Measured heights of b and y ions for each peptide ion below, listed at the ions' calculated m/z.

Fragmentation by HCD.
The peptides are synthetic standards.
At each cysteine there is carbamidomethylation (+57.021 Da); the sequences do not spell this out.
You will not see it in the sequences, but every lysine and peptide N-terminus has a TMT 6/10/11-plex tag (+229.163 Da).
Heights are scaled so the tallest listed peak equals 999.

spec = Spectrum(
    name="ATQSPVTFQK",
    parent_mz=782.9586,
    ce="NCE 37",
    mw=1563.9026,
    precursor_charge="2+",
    ions=[(301.207, 849, "b1+"), (376.276, 779, "y1+"), (402.255, 589, "b2+"), (504.334, 589, "y2+"), (530.314, 879, "b3+"), (617.346, 999, "b4+"), (651.403, 529, "y3+"), (714.398, 50, "b5+"), (752.450, 729, "y4+"), (813.467, 440, "b6+"), (851.519, 110, "y5+"), (914.514, 310, "b7+"), (948.572, 909, "y6+"), (1035.604, 340, "y7+"), (1061.583, 150, "b8+"), (1163.662, 110, "y8+"), (1189.641, 170, "b9+"), (1264.710, 160, "y9+")]
)

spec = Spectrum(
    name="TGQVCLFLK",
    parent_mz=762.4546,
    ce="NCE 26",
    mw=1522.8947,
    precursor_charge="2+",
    ions=[(331.218, 480, "b1+"), (376.276, 999, "y1+"), (388.239, 180, "b2+"), (489.360, 480, "y2+"), (516.298, 529, "b3+"), (615.366, 609, "b4+"), (636.428, 430, "y3+"), (749.512, 270, "y4+"), (775.397, 370, "b5+"), (888.481, 460, "b6+"), (909.543, 669, "y5+"), (1008.611, 360, "y6+"), (1035.549, 559, "b7+"), (1136.670, 130, "y7+"), (1148.634, 639, "b8+"), (1193.691, 470, "y8+")]
)

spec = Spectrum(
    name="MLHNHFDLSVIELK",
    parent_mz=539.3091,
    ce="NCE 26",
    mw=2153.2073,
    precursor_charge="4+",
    ions=[(245.184, 98, "y2++"), (309.705, 28, "y3++"), (366.247, 70, "y4++"), (376.276, 999, "y1+"), (431.731, 28, "b5++"), (442.227, 42, "b9+++"), (489.360, 816, "y2+"), (505.266, 70, "b6++"), (555.959, 28, "b12+++"), (562.779, 155, "b7++"), (618.402, 774, "y3+"), (619.321, 338, "b8++"), (662.837, 549, "b9++"), (712.371, 605, "b10++"), (731.486, 98, "y4+"), (768.913, 338, "b11++"), (833.435, 422, "b12++"), (862.456, 14, "b5+")]
)

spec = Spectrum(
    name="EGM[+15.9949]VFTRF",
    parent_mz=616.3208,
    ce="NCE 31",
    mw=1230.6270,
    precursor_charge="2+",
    ions=[(166.086, 290, "y1+"), (322.187, 242, "y2+"), (359.213, 919, "b1+"), (416.234, 226, "b2+"), (423.235, 161, "y3+"), (533.781, 951, "b7++"), (570.303, 387, "y4+"), (662.338, 999, "b4+"), (669.372, 403, "y5+"), (873.429, 354, "y7+"), (910.454, 370, "b6+")]
)

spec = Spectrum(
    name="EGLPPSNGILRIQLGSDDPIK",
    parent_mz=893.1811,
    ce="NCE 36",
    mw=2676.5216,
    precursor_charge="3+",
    ions=[(359.213, 129, "b1+"), (376.276, 451, "y1+"), (416.234, 258, "b2+"), (489.360, 64, "y2+"), (529.318, 612, "b3+"), (586.413, 999, "y3+"), (626.371, 32, "b4+"), (682.398, 64, "b11++"), (701.440, 161, "y4+"), (816.466, 32, "y5+"), (877.522, 32, "y14++"), (960.520, 64, "y7+"), (981.520, 64, "b8+"), (989.052, 161, "b17++"), (1026.586, 64, "y17++"), (1046.565, 483, "b18++"), (1075.113, 290, "y18++"), (1094.604, 64, "b9+"), (1151.634, 32, "b20++"), (1160.165, 64, "y20++"), (1314.747, 32, "y10+")]
)

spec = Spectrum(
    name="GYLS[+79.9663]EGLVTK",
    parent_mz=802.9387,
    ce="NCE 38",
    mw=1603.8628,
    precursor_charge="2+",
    ions=[(287.192, 519, "b1+"), (376.276, 899, "y1+"), (450.255, 879, "b2+"), (477.323, 999, "y2+"), (563.339, 509, "b3+"), (576.392, 529, "y3+"), (689.476, 120, "y4+"), (746.497, 529, "y5+"), (875.540, 220, "y6+")]
)

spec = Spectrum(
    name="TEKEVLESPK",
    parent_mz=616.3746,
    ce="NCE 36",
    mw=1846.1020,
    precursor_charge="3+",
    ions=[(237.168, 70, "y2++"), (331.218, 93, "b1+"), (376.276, 743, "y1+"), (409.263, 116, "b3++"), (460.260, 186, "b2+"), (473.328, 999, "y2+"), (473.784, 906, "b4++"), (523.318, 976, "b5++"), (560.361, 651, "y3+"), (579.860, 604, "b6++"), (644.382, 976, "b7++"), (687.898, 488, "b8++"), (689.403, 441, "y4+"), (694.432, 163, "y8++"), (736.424, 70, "b9++"), (758.953, 163, "y9++"), (802.487, 511, "y5+"), (901.556, 163, "y6+"), (946.561, 139, "b4+"), (1030.598, 116, "y7+"), (1045.629, 116, "b5+"), (1158.714, 116, "b6+"), (1287.756, 139, "b7+"), (1374.788, 116, "b8+")]
)

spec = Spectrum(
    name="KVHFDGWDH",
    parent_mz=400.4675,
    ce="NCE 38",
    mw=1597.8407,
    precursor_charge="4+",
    ions=[(156.077, 999, "y1+"), (271.104, 400, "y2+"), (275.190, 30, "b3+++"), (294.218, 799, "b1++"), (343.752, 919, "b2++"), (362.555, 80, "b5+++"), (381.562, 30, "b6+++"), (412.281, 739, "b3++"), (457.183, 40, "y3+"), (485.816, 20, "b4++"), (514.204, 120, "y4+"), (543.329, 130, "b5++"), (571.840, 60, "b6++"), (587.428, 130, "b1+"), (629.231, 110, "y5+"), (686.497, 50, "b2+"), (776.300, 10, "y6+")]
)

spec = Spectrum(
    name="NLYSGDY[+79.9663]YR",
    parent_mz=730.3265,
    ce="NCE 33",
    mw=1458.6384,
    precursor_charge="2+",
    ions=[(175.119, 729, "y1+"), (338.182, 100, "y2+"), (344.213, 939, "b1+"), (457.297, 669, "b2+"), (581.212, 999, "y3+"), (620.361, 559, "b3+"), (696.239, 50, "y4+"), (707.393, 240, "b4+"), (753.260, 220, "y5+"), (764.414, 90, "b5+"), (840.292, 350, "y6+"), (879.441, 739, "b6+"), (1003.356, 260, "y7+"), (1116.440, 160, "y8+"), (1122.471, 150, "b7+"), (1285.534, 100, "b8+")]
)